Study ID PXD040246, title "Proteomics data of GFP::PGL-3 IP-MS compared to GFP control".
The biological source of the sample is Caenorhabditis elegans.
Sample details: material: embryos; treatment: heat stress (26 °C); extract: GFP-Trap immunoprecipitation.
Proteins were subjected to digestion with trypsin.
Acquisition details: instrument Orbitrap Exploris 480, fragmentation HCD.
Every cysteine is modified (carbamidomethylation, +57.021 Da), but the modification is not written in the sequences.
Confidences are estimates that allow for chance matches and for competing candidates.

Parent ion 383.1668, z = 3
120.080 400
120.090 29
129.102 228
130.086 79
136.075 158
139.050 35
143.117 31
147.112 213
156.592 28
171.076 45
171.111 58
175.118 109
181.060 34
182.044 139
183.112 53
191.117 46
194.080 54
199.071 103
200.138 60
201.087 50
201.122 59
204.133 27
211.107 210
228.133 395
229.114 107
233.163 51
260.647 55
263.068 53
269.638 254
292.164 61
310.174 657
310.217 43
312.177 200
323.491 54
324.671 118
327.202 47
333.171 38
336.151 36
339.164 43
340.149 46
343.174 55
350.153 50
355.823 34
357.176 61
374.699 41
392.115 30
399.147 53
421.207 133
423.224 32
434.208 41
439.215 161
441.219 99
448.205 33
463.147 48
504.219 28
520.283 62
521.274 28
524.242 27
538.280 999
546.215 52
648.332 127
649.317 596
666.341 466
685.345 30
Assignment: DM[+15.9949]EAFPEHR (secure)
Mods: oxidation on M2
Precursor mass error: +1.9 ppm
Bonds covered: 7 of 8
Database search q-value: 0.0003
From protein: Importin N-terminal domain-containing protein (xpo-1, Q23089)
Position in protein: 847-855
Protein's organism: Caenorhabditis elegans
Order taken from the database: D1-M2
Explained peaks: [(120.08, "imm. F"), (156.59, "y2^2"), (175.12, "y1"), (199.07, "b2-CH4SO"), (263.07, "b2"), (269.64, "y4^2"), (312.18, "y2"), (343.17, "y5^2"), (392.12, "b3"), (399.15, "b4-CH4SO"), (434.21, "y7-H2O^2"), (441.22, "y3"), (463.15, "b4"), (538.28, "y4"), (546.22, "b5-CH4SO"), (685.35, "y5")]